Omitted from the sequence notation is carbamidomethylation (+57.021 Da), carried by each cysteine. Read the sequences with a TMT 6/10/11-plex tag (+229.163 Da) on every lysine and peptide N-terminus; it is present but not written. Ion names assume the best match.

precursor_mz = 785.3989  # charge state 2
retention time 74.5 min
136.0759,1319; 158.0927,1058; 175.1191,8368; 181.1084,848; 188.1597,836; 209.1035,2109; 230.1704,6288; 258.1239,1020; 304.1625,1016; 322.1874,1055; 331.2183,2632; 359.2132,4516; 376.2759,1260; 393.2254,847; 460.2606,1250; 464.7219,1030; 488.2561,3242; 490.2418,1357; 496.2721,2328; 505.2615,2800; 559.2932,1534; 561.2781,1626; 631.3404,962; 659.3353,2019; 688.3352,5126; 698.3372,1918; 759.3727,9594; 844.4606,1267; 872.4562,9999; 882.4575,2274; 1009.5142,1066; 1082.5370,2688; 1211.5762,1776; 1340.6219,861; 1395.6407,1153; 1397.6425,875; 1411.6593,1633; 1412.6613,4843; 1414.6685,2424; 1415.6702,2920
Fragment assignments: 175.1191 y1, 304.1625 y2, 490.2418 y3, 561.2781 y4, 698.3372 y5, 882.4575 y7, 1082.5370 y9, 1211.5762 y10, 359.2132 b1, 488.2561 b2, 559.2932 b3, 688.3352 b4, 759.3727 b5, 872.4562 b6, 1009.5142 b7, 505.2615 b7++, 158.0927 y1-NH3, 331.2183 a1, 460.2606 a2, 844.4606 a6, 181.1084 HA-CO internal, 209.1035 HA internal, 258.1239 AW internal, 322.1874 ALH internal, 393.2254 ALHA internal, 230.1704 intact tag
Interpretation: EEAEALHAWER
Chance of being right: 99%
Precursor error: +3.0 ppm
Bond coverage: 10 of 10
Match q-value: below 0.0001
Taxon: Mus musculus
Precursor neutral mass: 1568.783 Da
Order not fixed by the main ion series: none

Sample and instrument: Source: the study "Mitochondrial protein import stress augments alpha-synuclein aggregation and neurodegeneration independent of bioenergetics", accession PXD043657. organism=Mus musculus. The sample: material: spinal cord, Triton X-100 insoluble fraction; extract: 0.5% Triton X-100 insoluble fraction. Proteolysis was carried out with trypsin. Source instrument: Orbitrap Fusion Lumos.